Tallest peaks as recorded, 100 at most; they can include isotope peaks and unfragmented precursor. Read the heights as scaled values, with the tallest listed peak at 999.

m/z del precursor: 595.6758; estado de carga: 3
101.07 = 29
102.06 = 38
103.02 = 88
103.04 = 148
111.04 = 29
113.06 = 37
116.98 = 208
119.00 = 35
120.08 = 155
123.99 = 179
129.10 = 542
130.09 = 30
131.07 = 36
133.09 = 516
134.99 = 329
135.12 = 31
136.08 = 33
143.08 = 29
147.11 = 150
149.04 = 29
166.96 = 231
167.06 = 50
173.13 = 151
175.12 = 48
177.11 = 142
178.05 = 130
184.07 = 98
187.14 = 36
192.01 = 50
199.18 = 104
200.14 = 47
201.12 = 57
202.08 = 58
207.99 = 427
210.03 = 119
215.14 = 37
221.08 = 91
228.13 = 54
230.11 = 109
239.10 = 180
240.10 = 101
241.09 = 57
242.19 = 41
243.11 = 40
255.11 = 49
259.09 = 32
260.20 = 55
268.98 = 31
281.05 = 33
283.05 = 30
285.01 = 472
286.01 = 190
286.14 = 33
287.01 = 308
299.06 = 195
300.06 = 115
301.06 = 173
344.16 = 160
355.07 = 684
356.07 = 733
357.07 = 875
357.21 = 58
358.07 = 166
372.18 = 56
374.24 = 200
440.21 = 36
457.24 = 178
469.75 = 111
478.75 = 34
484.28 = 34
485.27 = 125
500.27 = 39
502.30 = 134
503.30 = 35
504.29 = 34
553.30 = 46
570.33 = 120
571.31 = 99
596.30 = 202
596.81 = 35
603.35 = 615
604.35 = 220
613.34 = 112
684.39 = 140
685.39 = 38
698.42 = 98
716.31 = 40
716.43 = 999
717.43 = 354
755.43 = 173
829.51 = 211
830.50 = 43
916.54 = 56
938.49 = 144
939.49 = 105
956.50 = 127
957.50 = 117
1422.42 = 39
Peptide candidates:
1. LKEELAANSILTQNLK (confidence 95%)
Share of listed intensity explained: 38%
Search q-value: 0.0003
Explained peaks:
101.07 → imm Q
102.06 → imm E
129.10 → y1-18
130.09 → y1-17
147.11 → y1
177.11 → b3-18(2+)
242.19 → b2
260.20 → y2
344.16 → int. TQN
357.21 → y3-17
372.18 → int. EEL
374.24 → y3
457.24 → int. LTQN
469.75 → b9-18(2+)
478.75 → b9(2+)
484.28 → y4-18
485.27 → y4-17
500.27 → b4
502.30 → y4
503.30 → y4 M+1
603.35 → y5
604.35 → y5 M+1
684.39 → b6
685.39 → b6 M+1
698.42 → y6-18
716.43 → y6
717.43 → y6 M+1
755.43 → b7
829.51 → y7
916.54 → y8
938.49 → b9-18
939.49 → b9-18 M+1
956.50 → b9
957.50 → b9 M+1

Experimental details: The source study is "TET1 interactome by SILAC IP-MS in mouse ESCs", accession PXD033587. Organism(s): Mus musculus. Sample details: material: embryonic stem cells; silac mix: Tet1 FLAG IP (light) vs empty vector IP (heavy). Proteolysis: trypsin. Instrument: LTQ Orbitrap Velos (fragmentation by HCD).